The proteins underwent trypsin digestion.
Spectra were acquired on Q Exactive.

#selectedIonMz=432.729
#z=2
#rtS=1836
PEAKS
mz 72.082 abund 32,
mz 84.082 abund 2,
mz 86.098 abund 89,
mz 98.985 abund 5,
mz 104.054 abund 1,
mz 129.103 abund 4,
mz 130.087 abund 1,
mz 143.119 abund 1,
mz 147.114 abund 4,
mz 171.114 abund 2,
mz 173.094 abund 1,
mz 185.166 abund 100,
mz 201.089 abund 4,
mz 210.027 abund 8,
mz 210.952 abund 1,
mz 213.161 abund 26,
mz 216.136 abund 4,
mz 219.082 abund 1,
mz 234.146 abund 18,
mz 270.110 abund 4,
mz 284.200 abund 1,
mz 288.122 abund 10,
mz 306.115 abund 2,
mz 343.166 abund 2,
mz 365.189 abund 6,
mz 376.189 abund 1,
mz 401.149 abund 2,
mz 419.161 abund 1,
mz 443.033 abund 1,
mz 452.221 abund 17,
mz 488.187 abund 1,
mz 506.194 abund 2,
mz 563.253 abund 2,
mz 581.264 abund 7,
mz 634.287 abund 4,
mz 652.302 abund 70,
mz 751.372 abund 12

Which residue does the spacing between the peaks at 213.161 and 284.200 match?
The spacing of 71.039 matches alanine (A), whose residue mass is 71.037.

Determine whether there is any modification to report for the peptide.
Nope.

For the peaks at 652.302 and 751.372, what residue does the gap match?
A residue mass of 99.068, that of valine (V), matches the observed gap of 99.070.

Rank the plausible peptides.
#1 LVAESMSK [0.99]

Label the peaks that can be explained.
ion	m/z
y1	147.114
y2	234.146
y3	365.189
y4	452.221
y5	581.264
y6	652.302
y7	751.372
y7++	376.189
b2	213.161
b3	284.200
y1-H2O	129.103
y1-NH3	130.087
y2-H2O	216.136
y5-H2O	563.253
y6-H2O	634.287
a2	185.166
int(VA-CO)	143.119
int(VA)	171.114
int(AE-CO)	173.094
int(AE)	201.089
int(SM)	219.082
int(AES-H2O)	270.110
int(AES)	288.122
int(SMS)	306.115
int(AESM)	419.161
V immonium	72.082
K-NH3 immonium	84.082
L/I immonium	86.098
M immonium	104.054

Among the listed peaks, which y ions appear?
y1, y2, y3, y4, y5, y6 and y7.

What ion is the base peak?
The peak at m/z 185.166 is the ion a2, which here means the first 2 residues (LV), charge 1+, minus CO.

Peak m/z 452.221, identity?
At m/z 452.221 the ion is y4, which denotes the last 4 residues (SMSK), charge 1+.

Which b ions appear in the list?
b2 and b3.